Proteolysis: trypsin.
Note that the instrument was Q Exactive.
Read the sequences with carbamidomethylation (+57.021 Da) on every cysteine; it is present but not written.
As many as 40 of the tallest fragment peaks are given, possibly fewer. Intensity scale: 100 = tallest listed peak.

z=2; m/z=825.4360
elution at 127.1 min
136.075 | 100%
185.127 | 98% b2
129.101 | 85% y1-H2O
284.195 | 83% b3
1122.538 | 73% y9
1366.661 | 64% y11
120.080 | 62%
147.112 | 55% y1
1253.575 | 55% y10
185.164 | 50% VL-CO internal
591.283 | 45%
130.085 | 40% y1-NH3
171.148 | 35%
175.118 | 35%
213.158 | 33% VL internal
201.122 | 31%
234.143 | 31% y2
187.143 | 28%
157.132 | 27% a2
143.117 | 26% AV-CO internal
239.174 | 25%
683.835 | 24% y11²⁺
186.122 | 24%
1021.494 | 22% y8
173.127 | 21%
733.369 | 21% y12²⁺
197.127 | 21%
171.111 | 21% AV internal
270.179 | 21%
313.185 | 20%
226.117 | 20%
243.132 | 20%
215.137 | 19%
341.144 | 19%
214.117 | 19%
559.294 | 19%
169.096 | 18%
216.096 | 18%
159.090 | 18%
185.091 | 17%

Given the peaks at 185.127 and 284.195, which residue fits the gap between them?
That is a gap of 99.068, so it matches valine (V) (residue mass 99.068).

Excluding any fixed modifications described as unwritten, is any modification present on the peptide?
No reportable modification.

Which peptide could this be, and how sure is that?
IAVLMTMIREEESK
Assignment confidence: almost certain

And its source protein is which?
EH-domain containing 4 (ehd4, A0A671V8X3), residues 391 to 404.

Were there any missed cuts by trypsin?
No cut occurred after R9, so the count is 1.